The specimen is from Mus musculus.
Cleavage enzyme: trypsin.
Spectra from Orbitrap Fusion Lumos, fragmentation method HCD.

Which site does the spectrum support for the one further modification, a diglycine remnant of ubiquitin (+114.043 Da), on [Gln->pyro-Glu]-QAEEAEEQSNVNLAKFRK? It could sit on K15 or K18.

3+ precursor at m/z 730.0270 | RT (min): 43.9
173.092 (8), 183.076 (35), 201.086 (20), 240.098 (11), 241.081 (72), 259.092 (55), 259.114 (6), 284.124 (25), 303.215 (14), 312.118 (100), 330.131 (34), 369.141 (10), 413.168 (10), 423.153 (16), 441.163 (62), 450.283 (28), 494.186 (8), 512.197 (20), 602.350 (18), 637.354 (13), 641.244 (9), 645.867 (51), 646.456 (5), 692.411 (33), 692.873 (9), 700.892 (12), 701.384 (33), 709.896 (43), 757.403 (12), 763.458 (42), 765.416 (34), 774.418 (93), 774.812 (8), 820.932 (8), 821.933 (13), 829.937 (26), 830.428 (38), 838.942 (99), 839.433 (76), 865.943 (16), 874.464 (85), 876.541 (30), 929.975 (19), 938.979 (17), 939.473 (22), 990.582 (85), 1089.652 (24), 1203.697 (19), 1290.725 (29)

y2 at 303.215 and y3 at 450.283 will fit K15 but will not fit K18. Modified at K15: [Gln->pyro-Glu]-QAEEAEEQSNVNLAK[GG]FRK.

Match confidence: 99%
Peak annotations: internal AE-CO at 173.092; b2 at 183.076; internal AE at 201.086; internal EE-H2O at 241.081; internal EE at 259.092; a3 at 284.124; y2 at 303.215; b3 at 312.118; internal AEE at 330.131; a4 at 413.168; b4-H2O at 423.153; b4 at 441.163; y3 at 450.283; b5-H2O at 494.186; b5 at 512.197; y9²⁺ at 602.350; y10-NH3²⁺ at 637.354; b6 at 641.244; y10²⁺ at 645.867; y4 at 692.411; y11-H2O²⁺ at 700.892; y11-NH3²⁺ at 701.384; y11²⁺ at 709.896; y5 at 763.458; y12-H2O²⁺ at 765.416; y12²⁺ at 774.418; y13-H2O²⁺ at 829.937; y13-NH3²⁺ at 830.428; y13²⁺ at 838.942; y14-NH3²⁺ at 865.943; y14²⁺ at 874.464; y6 at 876.541; y15-H2O²⁺ at 929.975; y15²⁺ at 938.979; y15²⁺ M+1 at 939.473; y7 at 990.582; y8 at 1089.652; y9 at 1203.697; y10 at 1290.725